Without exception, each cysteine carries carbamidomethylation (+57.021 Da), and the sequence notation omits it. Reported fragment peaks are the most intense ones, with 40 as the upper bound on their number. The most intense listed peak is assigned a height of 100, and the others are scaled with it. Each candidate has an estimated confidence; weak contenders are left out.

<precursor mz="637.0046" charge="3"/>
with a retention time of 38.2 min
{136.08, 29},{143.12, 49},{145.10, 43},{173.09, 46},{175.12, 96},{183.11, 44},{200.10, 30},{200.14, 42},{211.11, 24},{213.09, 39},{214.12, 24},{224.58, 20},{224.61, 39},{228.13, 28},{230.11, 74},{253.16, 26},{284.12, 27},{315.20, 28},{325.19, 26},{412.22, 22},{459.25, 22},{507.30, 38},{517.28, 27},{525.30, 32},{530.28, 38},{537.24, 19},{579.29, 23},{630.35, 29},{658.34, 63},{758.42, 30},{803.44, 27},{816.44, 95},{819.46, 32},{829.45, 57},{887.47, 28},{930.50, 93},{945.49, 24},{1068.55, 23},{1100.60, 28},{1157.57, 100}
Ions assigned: y(1)+ +R = 175.12; y(3)+ +FH = 459.25; y(4)+ +A = 530.28; y(5)+ +Q = 658.34; y(8)+ +SSI = 945.49; y(10)+ +PD = 1157.57; y(10)++ = 579.29; b(2)+ +LN = 228.13; b(3)+ +P = 325.19; b(2)-NH3+ = 211.11; a(2)+ = 200.14; int(PDA) = 284.12; int(PDAK) = 412.22; int(PDAKL) = 525.30
Plausible peptides:
  LNPDAKLPDSSIQAFHR: very strong
Calculated mass: 1907.9854 Da
Mass error: +3.5 ppm
Backbone bonds with an ion: 8 of 16
Precursor neutral mass: 1907.992 Da
Residues whose order the peaks leave open: L1-N2, D4-L7, P8-D9, S10-I12, F15-H16
Likely interfering peptide: TAGLTAQLDQVR/2 at m/z 636.85, with b(2)+ = 173.09; b(3)+ = 230.11; y(4)+ = 517.28; y(5)+ = 630.35; y(6)+ = 758.42; y(7)+ = 829.45; y(8)+ = 930.50; y(10)+ = 1100.60

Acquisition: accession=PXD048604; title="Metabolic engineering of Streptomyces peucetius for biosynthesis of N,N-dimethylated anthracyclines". Sample organism: Streptomyces peucetius subsp. caesius. Proteins were digested with trypsin. Mass spectrometer: Q Exactive HF. Fragmentation method: HCD.